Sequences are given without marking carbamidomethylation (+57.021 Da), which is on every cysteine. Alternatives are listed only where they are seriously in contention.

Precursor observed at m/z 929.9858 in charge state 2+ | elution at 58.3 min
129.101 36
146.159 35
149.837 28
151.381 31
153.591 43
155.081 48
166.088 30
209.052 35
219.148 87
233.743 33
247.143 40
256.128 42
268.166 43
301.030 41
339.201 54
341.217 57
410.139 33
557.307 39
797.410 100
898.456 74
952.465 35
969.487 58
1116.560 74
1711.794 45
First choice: FVTGPLQFATPEHTSVK
Posterior probability: 0.90
Modifications: none
Chemical formula: C86H131N21O25
Error: -2.9 ppm
Protein match: DUF5666 domain-containing protein (NITMOv2_4586, A0A0K2GJD1)
Position in protein: 266-282
Taxon: Nitrospira moscoviensis
Measured neutral mass: 1857.957 Da
Marked peaks: 129.101 (y1-H2O) | 155.081 (int(GP)) | 219.148 (a2) | 247.143 (b2) | 256.128 (int(TGP)) | 268.166 (int(GPL)) | 339.201 (int(PLQ)) | 557.307 (int(PLQFA)) | 797.410 (y7) | 898.456 (y8) | 952.465 (y9-NH3) | 969.487 (y9) | 1116.560 (y10)

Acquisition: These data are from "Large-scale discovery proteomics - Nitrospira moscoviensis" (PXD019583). Species of origin: Nitrospira moscoviensis. Conditions of this sample: run type: fraction series; strain: M-1; genome: NZ_CP011801.1; material: cells; medium: NOB mineral salts medium with nitrite; setting: membrane bioreactor, steady state; extract: soluble protein fraction, high pH reversed-phase fractionated; fraction: high pH fraction 6. The proteins were cleaved with trypsin. Data acquired on Q Exactive.